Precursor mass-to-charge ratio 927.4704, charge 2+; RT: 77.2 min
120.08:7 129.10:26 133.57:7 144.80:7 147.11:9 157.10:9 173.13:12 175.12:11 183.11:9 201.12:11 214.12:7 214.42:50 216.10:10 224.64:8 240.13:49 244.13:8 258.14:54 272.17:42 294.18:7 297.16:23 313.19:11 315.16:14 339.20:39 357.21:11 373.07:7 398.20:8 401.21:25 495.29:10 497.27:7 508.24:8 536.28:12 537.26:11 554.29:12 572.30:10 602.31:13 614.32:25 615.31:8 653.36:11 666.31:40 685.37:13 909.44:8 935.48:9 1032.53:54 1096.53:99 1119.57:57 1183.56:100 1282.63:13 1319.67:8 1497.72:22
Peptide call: GVTVNTVSPGYIGTDM(ox)VK, probability 99%
Precursor mass error: +1.2 ppm | Bond coverage: 9 of 17 | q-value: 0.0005 | Neutral mass: 1852.926 Da | Residues the ladder does not order: G1-V2, N5-T6, P9-I12, G13-T14, D15-V17
Ions assigned: 147.11: y1+ +K | 508.24: y4+ +DM(ox)V | 666.31: y6+ +GT | 1096.53: y10+ | 1183.56: y11+ +S | 1282.63: y12+ +V | 1497.72: y14+ +NT | 157.10: b2+ +GV | 258.14: b3+ +T | 357.21: b4+ +V | 572.30: b6+ +NT | 602.31: y6-CH4SO+ | 935.48: y9-CH4SO+ | 1032.53: y10-CH4SO+ | 1119.57: y11-CH4SO+ | 240.13: b3-H2O+ | 339.20: b4-H2O+ | 554.29: b6-H2O+ | 653.36: b7-H2O+ | 129.10: a2+ | 173.13: VT-CO internal | 183.11: VT-H2O internal | 201.12: VT internal | 214.12: VN internal | 216.10: NT internal | 297.16: TVN-H2O internal | 315.16: TVN internal

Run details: The enzyme used for digestion was trypsin. Acquisition instrument: Q Exactive HF.